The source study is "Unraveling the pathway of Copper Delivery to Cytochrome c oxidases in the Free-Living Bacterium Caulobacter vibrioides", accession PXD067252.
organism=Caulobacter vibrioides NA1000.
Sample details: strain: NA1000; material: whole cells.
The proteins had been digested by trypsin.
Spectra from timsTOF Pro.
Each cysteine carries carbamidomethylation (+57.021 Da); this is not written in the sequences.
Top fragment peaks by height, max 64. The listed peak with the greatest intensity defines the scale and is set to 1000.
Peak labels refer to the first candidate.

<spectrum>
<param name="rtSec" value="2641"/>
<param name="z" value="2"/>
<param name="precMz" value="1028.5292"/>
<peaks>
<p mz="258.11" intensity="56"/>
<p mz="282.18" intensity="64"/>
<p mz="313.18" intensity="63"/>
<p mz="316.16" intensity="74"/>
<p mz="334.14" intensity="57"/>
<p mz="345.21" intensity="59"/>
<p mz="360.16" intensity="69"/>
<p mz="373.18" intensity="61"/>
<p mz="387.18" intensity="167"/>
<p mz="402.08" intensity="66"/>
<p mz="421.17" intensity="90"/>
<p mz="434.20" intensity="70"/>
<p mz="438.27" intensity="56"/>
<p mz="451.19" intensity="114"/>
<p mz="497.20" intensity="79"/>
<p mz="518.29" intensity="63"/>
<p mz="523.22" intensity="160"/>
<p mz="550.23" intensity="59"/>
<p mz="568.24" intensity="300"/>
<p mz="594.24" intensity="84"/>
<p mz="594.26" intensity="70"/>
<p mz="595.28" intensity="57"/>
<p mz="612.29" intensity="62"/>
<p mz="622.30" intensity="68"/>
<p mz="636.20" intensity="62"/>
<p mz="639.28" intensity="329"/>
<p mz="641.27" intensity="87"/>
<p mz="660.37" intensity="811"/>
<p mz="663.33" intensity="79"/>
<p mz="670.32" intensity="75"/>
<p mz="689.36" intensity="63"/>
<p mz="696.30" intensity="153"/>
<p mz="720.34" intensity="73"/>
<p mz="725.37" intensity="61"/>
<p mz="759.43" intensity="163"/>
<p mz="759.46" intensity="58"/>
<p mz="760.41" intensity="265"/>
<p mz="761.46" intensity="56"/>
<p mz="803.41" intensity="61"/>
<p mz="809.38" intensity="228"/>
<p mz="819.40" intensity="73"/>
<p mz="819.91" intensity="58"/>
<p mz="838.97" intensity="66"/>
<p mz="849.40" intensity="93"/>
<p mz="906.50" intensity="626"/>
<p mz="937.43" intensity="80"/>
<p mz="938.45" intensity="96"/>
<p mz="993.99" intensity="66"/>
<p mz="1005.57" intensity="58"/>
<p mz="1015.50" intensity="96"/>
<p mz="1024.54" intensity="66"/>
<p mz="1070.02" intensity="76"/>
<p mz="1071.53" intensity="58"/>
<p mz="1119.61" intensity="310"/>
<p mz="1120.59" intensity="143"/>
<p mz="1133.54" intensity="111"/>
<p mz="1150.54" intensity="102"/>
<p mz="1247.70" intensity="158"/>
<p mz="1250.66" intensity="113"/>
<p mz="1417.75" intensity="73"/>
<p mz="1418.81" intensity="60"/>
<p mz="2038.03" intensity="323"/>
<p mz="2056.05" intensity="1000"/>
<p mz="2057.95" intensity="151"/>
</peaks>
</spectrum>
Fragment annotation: y7 660.37, y8 +V 759.43, y9 +F 906.50, y10 +V 1005.57, y11 +N 1119.61, y14 +GLQ 1417.75, b4 497.20, b5 +A 568.24, b6 +A 639.28, b7 +G 696.30, b8 +L 809.38, b9 +Q 937.43, b11 +NV 1150.54, b5-H2O 550.23, b11-NH3 1133.54, p 2056.05, int DAA 258.11
Match: AYFDAAGLQNVFVGNSALAK
Estimated confidence: 0.99
Theoretical neutral mass: 2055.0425 Da; Backbone bonds with an ion: 10 of 19; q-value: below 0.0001; Protein: Lipid-A-disaccharide synthase (lpxB, A0A0H3C7X4); Organism: Caulobacter vibrioides